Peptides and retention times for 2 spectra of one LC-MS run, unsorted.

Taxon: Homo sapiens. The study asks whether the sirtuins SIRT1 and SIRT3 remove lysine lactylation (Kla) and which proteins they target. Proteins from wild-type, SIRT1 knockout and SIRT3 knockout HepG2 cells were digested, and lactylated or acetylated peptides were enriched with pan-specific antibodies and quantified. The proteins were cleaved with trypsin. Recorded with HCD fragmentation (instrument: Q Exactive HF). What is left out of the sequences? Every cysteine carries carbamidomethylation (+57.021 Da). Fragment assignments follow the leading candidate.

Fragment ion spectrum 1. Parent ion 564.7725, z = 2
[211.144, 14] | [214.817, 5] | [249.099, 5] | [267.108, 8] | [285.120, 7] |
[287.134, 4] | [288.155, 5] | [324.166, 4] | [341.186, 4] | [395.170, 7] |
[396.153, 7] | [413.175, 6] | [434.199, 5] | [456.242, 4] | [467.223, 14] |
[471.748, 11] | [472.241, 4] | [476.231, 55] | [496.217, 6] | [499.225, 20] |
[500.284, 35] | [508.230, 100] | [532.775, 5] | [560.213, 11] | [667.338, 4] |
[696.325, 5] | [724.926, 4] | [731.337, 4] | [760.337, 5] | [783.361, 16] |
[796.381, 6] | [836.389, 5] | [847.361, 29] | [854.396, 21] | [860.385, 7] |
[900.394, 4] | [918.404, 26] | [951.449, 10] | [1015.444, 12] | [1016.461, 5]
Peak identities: 211.144 b2; 267.108 y2-18; 285.120 y2; 288.155 int. SK[Lactyl]; 395.170 y3-18; 396.153 y3-17; 413.175 y3; 456.242 int. PASK[Lactyl]; 476.231 y8-64^2; 496.217 y4-64; 499.225 y8-18^2; 508.230 y8^2; 532.775 precursor-64^2; 560.213 y4; 731.337 int. PASK[Lactyl]M[Oxidation]Q; 760.337 y5; 783.361 y6-64; 847.361 y6; 854.396 y7-64; 900.394 y7-18; 918.404 y7; 951.449 y8-64; 1015.444 y8
Best candidate: IPASK[Lactyl]M[Oxidation]QEH
Confidence: fairly high
Runners-up: none
tR = 10.8 min

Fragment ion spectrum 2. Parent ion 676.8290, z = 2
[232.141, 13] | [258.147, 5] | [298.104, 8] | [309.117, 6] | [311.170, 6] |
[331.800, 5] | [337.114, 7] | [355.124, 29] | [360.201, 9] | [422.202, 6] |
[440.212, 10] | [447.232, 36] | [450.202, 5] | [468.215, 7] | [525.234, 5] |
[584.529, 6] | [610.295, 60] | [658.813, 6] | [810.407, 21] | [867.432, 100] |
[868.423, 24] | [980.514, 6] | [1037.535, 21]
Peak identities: 232.141 y2; 258.147 int. GK[Lactyl]; 298.104 b3-18; 355.124 b4-18; 360.201 y3; 447.232 y4; 468.215 b5-18; 525.234 b6-18; 610.295 y5; 810.407 y6; 867.432 y7; 980.514 y8; 1037.535 y9
Best candidate: EGEGLGK[Lactyl]YSQGR
Confidence: fairly high
Runners-up: none
tR = 25.9 min